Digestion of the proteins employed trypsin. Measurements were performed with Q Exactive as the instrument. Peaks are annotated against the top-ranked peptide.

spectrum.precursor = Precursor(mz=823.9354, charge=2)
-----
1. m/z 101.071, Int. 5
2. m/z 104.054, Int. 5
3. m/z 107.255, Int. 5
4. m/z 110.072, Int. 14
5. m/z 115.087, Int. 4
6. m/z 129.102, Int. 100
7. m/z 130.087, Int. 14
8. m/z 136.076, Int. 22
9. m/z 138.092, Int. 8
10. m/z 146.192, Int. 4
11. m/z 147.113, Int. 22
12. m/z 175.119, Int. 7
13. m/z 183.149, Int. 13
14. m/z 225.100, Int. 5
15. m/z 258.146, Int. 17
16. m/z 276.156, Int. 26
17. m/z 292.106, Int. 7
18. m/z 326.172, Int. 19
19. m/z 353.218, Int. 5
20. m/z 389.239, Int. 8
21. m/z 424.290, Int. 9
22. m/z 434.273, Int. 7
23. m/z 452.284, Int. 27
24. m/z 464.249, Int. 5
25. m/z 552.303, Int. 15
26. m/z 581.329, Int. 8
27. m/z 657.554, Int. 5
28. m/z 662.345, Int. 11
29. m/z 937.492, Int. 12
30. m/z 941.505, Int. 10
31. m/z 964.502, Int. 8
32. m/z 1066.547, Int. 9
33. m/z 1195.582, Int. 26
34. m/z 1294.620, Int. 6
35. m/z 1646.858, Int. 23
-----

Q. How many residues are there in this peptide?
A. 14 residues in total.

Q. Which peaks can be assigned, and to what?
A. y(1) +K = 147.113; y(2) +E = 276.156; y(3) +I = 389.239; y(4) +Y = 552.303; y(8) = 937.492; y(9) +E = 1066.547; y(10) +E = 1195.582; b(3) +(-17.03)-QIK = 353.218; b(4) +V = 452.284; b(5) +E = 581.329; y(1)-H2O = 129.102; y(1)-NH3 = 130.087; y(2)-H2O = 258.146; b(4)-H2O = 434.273; a(4) = 424.290; parent = 1646.858; Q immonium = 101.071; Y immonium = 136.076

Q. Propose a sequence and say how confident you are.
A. (-17.03)-QIKVEEGQTVYIEK
Estimated confidence: 0.99